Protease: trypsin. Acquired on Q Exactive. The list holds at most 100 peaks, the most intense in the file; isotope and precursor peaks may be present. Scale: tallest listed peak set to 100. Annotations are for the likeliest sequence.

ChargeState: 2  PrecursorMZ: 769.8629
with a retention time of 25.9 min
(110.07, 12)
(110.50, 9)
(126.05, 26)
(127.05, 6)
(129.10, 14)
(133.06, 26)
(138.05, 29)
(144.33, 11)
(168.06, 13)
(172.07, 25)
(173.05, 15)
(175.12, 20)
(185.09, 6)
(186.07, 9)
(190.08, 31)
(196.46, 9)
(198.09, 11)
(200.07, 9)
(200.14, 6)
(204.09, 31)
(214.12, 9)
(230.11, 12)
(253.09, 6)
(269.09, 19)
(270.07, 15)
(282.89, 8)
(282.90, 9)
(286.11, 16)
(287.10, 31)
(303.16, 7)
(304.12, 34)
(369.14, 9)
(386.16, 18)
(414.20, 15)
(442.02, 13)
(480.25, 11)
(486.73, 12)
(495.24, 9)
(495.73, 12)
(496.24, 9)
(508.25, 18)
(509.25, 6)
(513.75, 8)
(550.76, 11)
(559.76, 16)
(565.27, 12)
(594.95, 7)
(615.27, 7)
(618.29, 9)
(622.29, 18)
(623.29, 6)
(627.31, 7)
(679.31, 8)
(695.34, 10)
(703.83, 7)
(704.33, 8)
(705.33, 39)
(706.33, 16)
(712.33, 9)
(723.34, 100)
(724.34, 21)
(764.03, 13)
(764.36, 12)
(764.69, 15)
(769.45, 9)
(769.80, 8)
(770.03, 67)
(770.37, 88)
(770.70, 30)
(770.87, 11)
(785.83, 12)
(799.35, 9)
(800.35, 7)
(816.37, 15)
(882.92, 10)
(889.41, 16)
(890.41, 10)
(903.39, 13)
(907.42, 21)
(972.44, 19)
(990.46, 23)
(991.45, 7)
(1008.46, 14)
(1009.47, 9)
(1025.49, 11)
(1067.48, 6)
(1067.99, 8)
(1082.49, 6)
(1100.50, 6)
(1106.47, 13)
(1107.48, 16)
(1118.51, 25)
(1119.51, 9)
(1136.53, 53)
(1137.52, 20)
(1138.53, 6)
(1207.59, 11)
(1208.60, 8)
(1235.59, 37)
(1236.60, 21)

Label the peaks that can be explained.
110.07 is H immonium; 133.06 is y1; 172.07 is y2-H2O; 173.05 is y2-NH3; 185.09 is internal-PS; 190.08 is y2; 214.12 is internal-VN; 230.11 is internal-TQ; 253.09 is internal-DH; 286.11 is y3-H2O; 287.10 is y3-NH3; 304.12 is y3; 386.16 is y4-NH3; 414.20 is internal-PSTQ; 480.25 is a5; 495.73 is b11-H2O(2+); 496.24 is b11-H2O(2+) iso1; 508.25 is b5; 509.25 is b5 iso1; 559.76 is b12-H2O(2+); 565.27 is b6; 615.27 is y6-NH3; 618.29 is b13(2+); 622.29 is b7; 623.29 is b7 iso1; 627.31 is internal-PSTQVN; 695.34 is a8; 703.83 is b15(2+); 704.33 is b15(2+) iso1; 705.33 is b8-H2O; 706.33 is b8-H2O iso1; 723.34 is b8; 724.34 is b8 iso1; 799.35 is y8-NH3; 800.35 is y8-NH3 iso1; 816.37 is y8; 889.41 is b10-H2O; 890.41 is b10-H2O iso1; 907.42 is b10; 990.46 is b11-H2O; 991.45 is b11-H2O iso1; 1008.46 is b11; 1009.47 is b11 iso1; 1118.51 is b12-H2O; 1119.51 is b12-H2O iso1; 1136.53 is b12; 1137.52 is b12 iso1; 1138.53 is b12 iso2; 1235.59 is b13; 1236.60 is b13 iso1

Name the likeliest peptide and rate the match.
#1 AAIDHGGTPSTQVNGN	confident

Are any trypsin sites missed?
Missed cleavages: none.

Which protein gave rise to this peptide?
PHD finger protein 6 (PHF6, A0A671X141), residues 350 to 365.

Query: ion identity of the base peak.
m/z 723.34, ion b8, the first 8 residues (AAIDHGGT), charge 1+.

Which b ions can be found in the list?
b5, b6, b7, b8, b10, b11, b12, b13 and b15.